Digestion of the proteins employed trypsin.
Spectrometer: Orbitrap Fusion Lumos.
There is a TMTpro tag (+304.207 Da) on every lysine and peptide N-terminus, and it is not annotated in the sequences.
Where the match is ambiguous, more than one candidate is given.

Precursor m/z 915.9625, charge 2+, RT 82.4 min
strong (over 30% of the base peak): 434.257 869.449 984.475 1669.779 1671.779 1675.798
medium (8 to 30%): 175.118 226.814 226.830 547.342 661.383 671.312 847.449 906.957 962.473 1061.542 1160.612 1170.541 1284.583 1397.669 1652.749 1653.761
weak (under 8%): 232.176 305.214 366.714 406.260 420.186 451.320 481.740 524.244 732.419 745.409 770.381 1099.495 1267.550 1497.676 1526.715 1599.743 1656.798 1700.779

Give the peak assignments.
  175.12 y1
  524.24 y4
  671.31 y5
  770.38 y6
  869.45 y7
  984.48 y8
  1099.50 y9
  1170.54 y10
  1284.58 y11
  1397.67 y12
  434.26 b1
  547.34 b2
  661.38 b3
  732.42 b4
  847.45 b5
  962.47 b6
  1061.54 b7
  1160.61 b8
  1656.80 b12
  420.19 y3-NH3
  1267.55 y11-NH3
  406.26 a1
  906.96 precursor-H2O++
  305.21 whole tag

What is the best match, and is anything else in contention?
ELNADDVVFSFDR (0.99)

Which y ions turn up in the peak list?
y1, y4, y5, y6, y7, y8, y9, y10, y11 and y12.

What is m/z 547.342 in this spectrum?
The ion b2 accounts for m/z 547.342: the first 2 residues (EL), charge 1+.